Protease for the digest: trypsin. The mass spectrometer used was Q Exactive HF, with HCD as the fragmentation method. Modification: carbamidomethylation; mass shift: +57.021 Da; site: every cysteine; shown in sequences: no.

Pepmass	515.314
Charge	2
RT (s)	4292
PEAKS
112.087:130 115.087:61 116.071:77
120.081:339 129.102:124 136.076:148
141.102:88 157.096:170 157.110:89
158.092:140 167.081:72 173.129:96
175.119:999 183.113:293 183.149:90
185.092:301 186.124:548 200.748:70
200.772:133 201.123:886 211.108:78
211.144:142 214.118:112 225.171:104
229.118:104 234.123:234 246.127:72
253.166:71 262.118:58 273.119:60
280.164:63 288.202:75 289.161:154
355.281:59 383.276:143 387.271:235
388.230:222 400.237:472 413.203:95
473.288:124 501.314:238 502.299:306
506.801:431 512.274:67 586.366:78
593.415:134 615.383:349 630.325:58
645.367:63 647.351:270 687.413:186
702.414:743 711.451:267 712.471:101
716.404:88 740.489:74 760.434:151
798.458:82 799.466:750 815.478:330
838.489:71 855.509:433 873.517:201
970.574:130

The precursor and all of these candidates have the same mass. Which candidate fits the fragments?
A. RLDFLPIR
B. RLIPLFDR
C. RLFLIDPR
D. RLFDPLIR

Answer: B
b and y ions that find a matching peak: 6 for A, 8 for B, 4 for C and 5 for D.

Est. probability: 99%
Explained peaks: 175.119 = y1; 855.509 = b7; 506.801 = parent-NH3++; 120.081 = immonium F; 647.351 = y5; 873.517 = y7; 760.434 = y6; 383.276 = b3; 158.092 = y1-NH3; 593.415 = b5; 112.087 = immonium R-NH3; 288.202 = b5-H2O++; 740.489 = b6; 838.489 = b7-NH3; 253.166 = b2-NH3; 273.119 = y2-NH3; 355.281 = a3; 630.325 = y5-NH3